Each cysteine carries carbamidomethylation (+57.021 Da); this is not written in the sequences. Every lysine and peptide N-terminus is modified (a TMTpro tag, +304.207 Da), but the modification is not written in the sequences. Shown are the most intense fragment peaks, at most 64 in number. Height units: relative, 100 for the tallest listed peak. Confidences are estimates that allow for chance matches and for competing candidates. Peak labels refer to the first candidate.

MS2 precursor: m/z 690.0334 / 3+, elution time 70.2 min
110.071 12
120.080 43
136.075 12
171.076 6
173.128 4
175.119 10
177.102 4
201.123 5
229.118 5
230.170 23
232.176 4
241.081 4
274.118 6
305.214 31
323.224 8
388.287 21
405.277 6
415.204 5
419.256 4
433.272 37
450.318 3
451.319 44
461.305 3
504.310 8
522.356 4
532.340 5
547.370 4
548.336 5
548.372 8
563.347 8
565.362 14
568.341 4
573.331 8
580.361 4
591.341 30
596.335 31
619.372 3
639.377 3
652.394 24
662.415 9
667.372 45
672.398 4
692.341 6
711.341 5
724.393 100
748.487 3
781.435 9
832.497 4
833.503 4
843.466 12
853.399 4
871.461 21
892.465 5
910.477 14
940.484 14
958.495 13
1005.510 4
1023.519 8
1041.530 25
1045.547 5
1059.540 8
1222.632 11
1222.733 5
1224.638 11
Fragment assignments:
451.319,y1 +K
565.362,y2 +N
652.394,y3 +S
781.435,y4 +E
910.477,y5 +E
433.272,b1 +Q
596.335,b2 +Y
667.372,b3 +A
724.393,b4 +G
871.461,b5 +F
958.495,b6 +S
1059.540,b7 +T
548.336,y2-NH3
892.465,y5-H2O
940.484,b6-H2O
1041.530,b7-H2O
405.277,a1
568.341,a2
639.377,a3
843.466,a5
173.128,int TV-CO
201.123,int TV
229.118,int VE
120.080,imm F
136.075,imm Y
305.214,cleaved tag
Candidate peptides: {"QYAGFSTVEESNK": "almost certain"}
PTMs: only the fixed ones; Elemental formula: C79[13C]14H144N18[15N]4O30; Intensity explained: 66%; Bond coverage: 12 of 12; Measured neutral mass: 2067.078 Da; Order not fixed by the main ion series: none

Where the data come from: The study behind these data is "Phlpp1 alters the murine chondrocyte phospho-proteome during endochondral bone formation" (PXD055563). The sample originates from Mus musculus. Experimental condition: material: chondrocytes; extract: total protein (unenriched); fraction: 02. The protease used was trypsin. Acquisition was done on Orbitrap Fusion Lumos.